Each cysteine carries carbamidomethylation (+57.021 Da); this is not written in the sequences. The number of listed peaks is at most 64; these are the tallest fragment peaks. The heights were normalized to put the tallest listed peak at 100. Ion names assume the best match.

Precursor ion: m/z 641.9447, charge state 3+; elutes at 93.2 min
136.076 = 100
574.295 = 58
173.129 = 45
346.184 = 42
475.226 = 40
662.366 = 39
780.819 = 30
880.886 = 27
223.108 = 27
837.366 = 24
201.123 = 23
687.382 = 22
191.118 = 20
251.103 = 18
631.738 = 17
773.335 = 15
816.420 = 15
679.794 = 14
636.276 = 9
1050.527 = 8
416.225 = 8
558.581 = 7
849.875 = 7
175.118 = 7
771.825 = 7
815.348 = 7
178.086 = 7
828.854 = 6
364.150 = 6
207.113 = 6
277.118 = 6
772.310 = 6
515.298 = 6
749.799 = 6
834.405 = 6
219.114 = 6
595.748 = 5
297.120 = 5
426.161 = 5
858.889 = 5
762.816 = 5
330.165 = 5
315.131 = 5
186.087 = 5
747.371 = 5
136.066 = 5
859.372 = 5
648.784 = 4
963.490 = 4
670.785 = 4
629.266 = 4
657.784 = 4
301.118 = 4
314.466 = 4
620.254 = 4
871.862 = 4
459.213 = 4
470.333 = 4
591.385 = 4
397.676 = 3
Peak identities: 175.118 y1 +R, 416.225 y4 +SGP, 515.298 y5 +V, 662.366 y6 +F, 815.348 y7 +D(ca), 629.266 y11(2+), 679.794 y12(2+) +T, 780.819 y14(2+) +SD, 837.366 y15(2+) +I, 558.581 y15(3+), 880.886 y16(2+) +S, 251.103 b2 +YS, 620.254 y11-H2O(2+), 670.785 y12-H2O(2+), 771.825 y14-H2O(2+), 772.310 y14-NH3(2+), 828.854 y15-NH3(2+), 871.862 y16-H2O(2+), 223.108 a2, 636.276 precursor-NH3(3+), 173.129 int. SI-CO, 201.123 int. SI, 136.076 immonium Y
Candidate sequences: {"YSISDTAQWGDFVSGPR, carrying a calcium ion in place of two protons (+37.947 Da) at an undetermined site": "probable, 90%"}
Taxon: Bacillus subtilis
Neutral mass: 1922.812 Da

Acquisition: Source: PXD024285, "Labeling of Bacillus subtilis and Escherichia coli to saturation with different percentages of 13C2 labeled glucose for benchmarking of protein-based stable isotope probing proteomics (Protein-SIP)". Species listed for the study: Escherichia coli and Bacillus subtilis subsp. subtilis 6051-HGW. The sample: strain: ATCC 6051; material: cells; medium: Bacillus minimal medium with glucose; treatment: glucose-2-13C labeling; dose: 0% 13C2 glucose (natural abundance). The peptides result from digestion with trypsin. Run on Q Exactive Plus, fragmented with HCD.